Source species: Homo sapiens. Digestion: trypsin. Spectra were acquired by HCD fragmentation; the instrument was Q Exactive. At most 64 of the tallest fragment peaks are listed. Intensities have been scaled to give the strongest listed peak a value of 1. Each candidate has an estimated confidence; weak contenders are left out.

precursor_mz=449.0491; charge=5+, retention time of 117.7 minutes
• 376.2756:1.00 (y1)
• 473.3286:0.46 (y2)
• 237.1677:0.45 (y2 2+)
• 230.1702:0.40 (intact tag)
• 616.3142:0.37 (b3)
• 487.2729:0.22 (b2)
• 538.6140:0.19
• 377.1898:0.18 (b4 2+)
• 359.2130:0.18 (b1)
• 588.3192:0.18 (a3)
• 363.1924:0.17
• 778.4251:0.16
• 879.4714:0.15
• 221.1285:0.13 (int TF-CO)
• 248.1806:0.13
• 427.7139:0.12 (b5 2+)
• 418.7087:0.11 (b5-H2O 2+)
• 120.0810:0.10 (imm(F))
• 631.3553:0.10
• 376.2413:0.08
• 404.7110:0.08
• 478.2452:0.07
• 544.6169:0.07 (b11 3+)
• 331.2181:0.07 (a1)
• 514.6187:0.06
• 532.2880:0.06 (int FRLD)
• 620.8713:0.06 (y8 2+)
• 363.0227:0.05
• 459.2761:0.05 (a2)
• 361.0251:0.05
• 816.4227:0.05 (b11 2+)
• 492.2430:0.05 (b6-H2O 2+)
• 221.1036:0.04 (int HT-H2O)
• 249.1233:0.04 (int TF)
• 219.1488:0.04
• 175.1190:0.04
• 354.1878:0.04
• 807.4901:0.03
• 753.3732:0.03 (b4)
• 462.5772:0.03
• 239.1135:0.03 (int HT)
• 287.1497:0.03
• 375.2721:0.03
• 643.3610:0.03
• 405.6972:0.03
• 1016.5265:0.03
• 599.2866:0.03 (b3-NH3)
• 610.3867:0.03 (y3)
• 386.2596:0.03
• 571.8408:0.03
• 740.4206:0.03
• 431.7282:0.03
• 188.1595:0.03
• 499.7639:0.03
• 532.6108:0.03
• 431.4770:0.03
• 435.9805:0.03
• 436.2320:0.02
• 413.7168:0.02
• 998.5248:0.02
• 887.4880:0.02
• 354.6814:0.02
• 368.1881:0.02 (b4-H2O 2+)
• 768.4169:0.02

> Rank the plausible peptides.
(tmt)-EQEHTFVFRLDHPK(tmt)
Match probability: 99%